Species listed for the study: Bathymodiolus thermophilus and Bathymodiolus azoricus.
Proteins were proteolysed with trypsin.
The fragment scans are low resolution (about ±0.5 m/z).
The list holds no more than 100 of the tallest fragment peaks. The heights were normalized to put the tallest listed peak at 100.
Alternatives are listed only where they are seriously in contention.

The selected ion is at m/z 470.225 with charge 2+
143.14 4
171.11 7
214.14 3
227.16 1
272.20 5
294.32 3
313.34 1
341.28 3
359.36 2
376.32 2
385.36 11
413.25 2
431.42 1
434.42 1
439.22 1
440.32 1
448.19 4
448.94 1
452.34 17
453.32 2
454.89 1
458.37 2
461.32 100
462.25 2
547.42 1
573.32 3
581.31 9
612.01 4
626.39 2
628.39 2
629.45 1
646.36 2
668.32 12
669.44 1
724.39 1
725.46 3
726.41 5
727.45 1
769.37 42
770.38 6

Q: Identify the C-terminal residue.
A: Lysine, i.e. K.

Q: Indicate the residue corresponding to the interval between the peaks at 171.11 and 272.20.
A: A residue mass of 101.05, that of threonine (T), matches the observed gap of 101.09.

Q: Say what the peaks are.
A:
294.32 → y2
581.31 → y5
668.32 → y6
769.37 → y7
385.36 → y7(2+)
171.11 → b2
272.20 → b3
376.32 → y7-18(2+)
341.28 → b4-18
143.14 → a2
461.32 → p-18(2+)
669.44 → y6 isotope
770.38 → y7 isotope

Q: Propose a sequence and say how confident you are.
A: GITSGDDFK (95%)

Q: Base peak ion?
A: Identity of m/z 461.32: p-18(2+) - the whole peptide after loss of water.

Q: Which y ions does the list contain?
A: y2, y5, y6 and y7.